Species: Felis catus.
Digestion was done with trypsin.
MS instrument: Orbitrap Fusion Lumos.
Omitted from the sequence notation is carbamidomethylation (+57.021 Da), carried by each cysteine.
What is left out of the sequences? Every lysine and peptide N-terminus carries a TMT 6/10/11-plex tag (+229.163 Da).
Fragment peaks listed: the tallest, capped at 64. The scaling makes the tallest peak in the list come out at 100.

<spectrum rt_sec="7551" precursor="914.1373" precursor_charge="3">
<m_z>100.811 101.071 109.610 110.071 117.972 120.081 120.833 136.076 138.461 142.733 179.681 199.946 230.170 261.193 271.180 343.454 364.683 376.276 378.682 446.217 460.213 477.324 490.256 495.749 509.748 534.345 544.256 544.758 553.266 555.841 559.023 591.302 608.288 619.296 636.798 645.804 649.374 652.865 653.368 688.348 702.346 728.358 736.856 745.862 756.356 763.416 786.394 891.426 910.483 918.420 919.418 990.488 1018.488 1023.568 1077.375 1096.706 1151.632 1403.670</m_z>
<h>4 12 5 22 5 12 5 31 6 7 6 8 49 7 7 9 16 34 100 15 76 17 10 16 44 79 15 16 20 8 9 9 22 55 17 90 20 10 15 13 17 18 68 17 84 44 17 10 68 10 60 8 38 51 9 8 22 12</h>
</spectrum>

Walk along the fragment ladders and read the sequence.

Neutral precursor mass: 2739.390 Da, from m/z 914.1373 at charge 3+.

y ladder, read from the C-terminal end, beginning with water plus a proton (19.018):
y1 376.276: +357.258 = K(+229.16)
y2 477.324: +101.048 = T
y3 534.345: +57.021 = G
y4 649.374: +115.029 = D
y5 763.416: +114.042 = N
y6 910.483: +147.067 = F
y7 1023.568: +113.085 = L/I
y8 1151.632: +128.064 = Q
From the final y ion to the full peptide (MH+): 1588.77 = a stretch of undetermined residues

Series: b; read from: N-terminus; start: a proton (1.007):
b2 490.256: +489.249 = a gap that could be E + M, after taking off the terminal +229.16
b3 619.296: +129.040 = E
b4 756.356: +137.060 = H
b5 919.418: +163.062 = Y
b6 1018.488: +99.070 = V

Between the cleavages of b 1018.488 and y 1151.632, by the precursor mass: 571.28 = a stretch of undetermined residues

Sequence with mass gaps: (489.249 Da)EHYV(571.28 Da)QLFNDGTK. Each L may be isoleucine.

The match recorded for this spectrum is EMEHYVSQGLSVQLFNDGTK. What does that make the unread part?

489.249 = [TMT6plex]-EM (calculated 489.246)
571.28 = SQGLSV (calculated 571.297)
Total: 2739.394 Da calculated, 2739.390 Da from the precursor.

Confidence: firm, 99%
Fragment matches:
101.071 → imm. Q
110.071 → imm. H
120.081 → imm. F
136.076 → imm. Y
230.170 → intact tag
376.276 → y1
378.682 → b4 2+
460.213 → b5 2+
477.324 → y2
490.256 → b2
509.748 → b6 2+
534.345 → y3
544.256 → b7-H2O 2+
544.758 → b7-H2O 2+ iso1
553.266 → b7 2+
591.302 → a3
608.288 → b8-H2O 2+
619.296 → b3
636.798 → b9-H2O 2+
645.804 → b9 2+
649.374 → y4
702.346 → b10 2+
728.358 → a4
736.856 → b11-H2O 2+
745.862 → b11 2+
756.356 → b4
763.416 → y5
786.394 → b12-H2O 2+
891.426 → a5
910.483 → y6
919.418 → b5
990.488 → a6
1018.488 → b6
1023.568 → y7
1151.632 → y8